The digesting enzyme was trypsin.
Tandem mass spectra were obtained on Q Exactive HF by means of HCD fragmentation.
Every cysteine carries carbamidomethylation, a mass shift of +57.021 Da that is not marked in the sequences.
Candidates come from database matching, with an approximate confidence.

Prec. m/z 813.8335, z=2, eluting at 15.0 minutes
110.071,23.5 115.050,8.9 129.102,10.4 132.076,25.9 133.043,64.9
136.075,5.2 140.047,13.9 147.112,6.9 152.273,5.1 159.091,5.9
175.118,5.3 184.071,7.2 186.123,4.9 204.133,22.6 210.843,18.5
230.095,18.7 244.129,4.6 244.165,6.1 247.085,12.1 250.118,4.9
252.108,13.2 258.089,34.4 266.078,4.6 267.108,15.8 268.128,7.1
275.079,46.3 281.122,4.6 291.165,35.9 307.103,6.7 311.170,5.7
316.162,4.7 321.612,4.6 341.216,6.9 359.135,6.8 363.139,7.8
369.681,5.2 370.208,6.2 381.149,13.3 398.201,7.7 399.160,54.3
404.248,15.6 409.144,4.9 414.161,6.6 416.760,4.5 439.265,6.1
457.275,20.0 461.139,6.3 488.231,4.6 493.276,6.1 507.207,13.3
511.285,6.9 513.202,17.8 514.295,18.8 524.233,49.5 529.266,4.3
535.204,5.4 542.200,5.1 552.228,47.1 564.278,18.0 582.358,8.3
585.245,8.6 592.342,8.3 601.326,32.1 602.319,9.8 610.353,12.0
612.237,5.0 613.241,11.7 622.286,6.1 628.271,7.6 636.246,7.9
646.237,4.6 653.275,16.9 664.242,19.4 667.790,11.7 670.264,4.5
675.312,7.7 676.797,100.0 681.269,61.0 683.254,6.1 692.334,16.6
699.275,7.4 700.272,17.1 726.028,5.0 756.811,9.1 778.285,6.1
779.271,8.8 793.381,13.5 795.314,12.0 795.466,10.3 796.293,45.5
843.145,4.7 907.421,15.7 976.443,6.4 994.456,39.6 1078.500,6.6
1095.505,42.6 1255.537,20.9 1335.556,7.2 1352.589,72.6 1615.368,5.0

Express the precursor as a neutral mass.
1625.652 Da. Working: subtract the proton mass 1.00728 from the m/z, then multiply by 2.

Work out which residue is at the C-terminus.
K, lysine.

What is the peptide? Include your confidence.
GGCPCTSNTQCLSGK
Confidence: 99%

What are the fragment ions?
115.050: b2+, 129.102: y1-H2O+, 133.043: imm. C(cam), 147.112: y1+, 186.123: y2-H2O+, 204.133: y2+, 247.085: a3+, 275.079: b3+, 291.165: y3+, 359.135: internal PCT, 404.248: y4+, 564.278: y5+, 628.271: y11++, 667.790: y12-H2O++, 675.312: y6-NH3+, 676.797: y12++, 692.334: y6+, 756.811: y13++, 793.381: y7+, 907.421: y8+, 976.443: y9-H2O+, 994.456: y9+, 1095.505: y10+, 1255.537: y11+, 1335.556: y12-NH3+, 1352.589: y12+

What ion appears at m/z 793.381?
The signal at m/z 793.381 is annotated y7+: the last 7 residues (TQCLSGK), charge 1+.

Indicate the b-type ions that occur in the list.
b2 and b3.

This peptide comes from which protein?
Voltage-dependent calcium channel subunit alpha-2/delta-1-like (LOC116291448, A0A6P8HPB9, Actinia tenebrosa), residues 859 to 873; number of other genes with the same peptide: 1.

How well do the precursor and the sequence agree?
m/z (calc) = 813.8371; error = -4.4 ppm.